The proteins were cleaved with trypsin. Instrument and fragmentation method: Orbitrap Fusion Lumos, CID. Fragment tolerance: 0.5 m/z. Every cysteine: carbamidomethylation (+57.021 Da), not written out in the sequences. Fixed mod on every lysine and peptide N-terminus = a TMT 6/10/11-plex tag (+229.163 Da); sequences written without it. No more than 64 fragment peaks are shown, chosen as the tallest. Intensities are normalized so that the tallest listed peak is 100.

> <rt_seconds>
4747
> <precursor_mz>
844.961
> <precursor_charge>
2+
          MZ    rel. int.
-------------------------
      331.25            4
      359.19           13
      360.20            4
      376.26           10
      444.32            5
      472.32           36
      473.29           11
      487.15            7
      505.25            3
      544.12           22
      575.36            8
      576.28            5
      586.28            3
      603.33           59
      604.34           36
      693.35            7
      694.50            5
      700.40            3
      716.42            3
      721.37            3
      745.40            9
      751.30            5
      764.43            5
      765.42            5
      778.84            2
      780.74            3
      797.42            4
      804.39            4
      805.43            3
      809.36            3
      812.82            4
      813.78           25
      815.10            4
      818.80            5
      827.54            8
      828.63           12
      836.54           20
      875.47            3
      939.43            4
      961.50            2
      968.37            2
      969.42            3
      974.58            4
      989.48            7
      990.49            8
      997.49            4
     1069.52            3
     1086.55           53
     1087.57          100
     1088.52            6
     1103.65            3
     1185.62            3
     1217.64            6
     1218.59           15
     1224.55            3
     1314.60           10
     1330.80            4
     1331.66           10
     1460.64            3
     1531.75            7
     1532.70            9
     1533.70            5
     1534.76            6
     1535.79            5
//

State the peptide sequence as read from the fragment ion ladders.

The precursor, m/z 844.961 with charge state 2+, has neutral mass 1687.907 Da.

y-ion ladder, read starting at the C-terminus, from H2O plus a proton (19.018):
y1 376.26: +357.24 = K(+229.16)
y2 505.25: +128.99 = E
y4 693.35: +188.10 = a gap that could be G + M, or S + T
y5 764.43: +71.08 = A
y7 989.48: +225.05 = a gap that could be P + Q
y8 1086.55: +97.07 = P
y9 1217.64: +131.09 = M
y10 1330.80: +113.16 = L/I
Subtract the last y ion from the whole peptide (MH+): 358.11 = E with the terminal +229.16

Take a proton (1.007) as the start and read the b series from the N-terminus:
b1 359.19: +358.18 = E with the terminal +229.16
b2 472.32: +113.13 = L/I
b3 603.33: +131.01 = M
b4 700.40: +97.07 = P
b5 797.42: +97.02 = P

Between the cleavages of b 797.42 and y 764.43, by the precursor mass: 128.07 = Q

Putting the steps together: ELMPPQA(188.10 Da)EK. This is not a full sequence. L is written for L/I.

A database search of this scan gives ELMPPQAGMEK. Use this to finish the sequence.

GM weighs 188.062, for the gap of 188.10.
The peptide's calculated mass is 1687.904 Da.

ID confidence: 99%
Fragment ions: 603.33 (b3+) | 1086.55 (y8+) | 472.32 (b2+) | 544.12 (y8++) | 359.19 (b1+) | 473.29 (b2+ 13C) | 376.26 (y1+) | 575.36 (a3+) | 693.35 (y4+) | 989.48 (y7+) | 1217.64 (y9+) | 444.32 (a2+) | 764.43 (y5+) | 797.42 (b5+) | 360.20 (b1+ 13C) | 1330.80 (y10+) | 331.25 (a1+) | 700.40 (b4+) | 586.28 (b3-NH3+) | 875.47 (y6-NH3+) | 1069.52 (y8-NH3+) | 505.25 (y2+)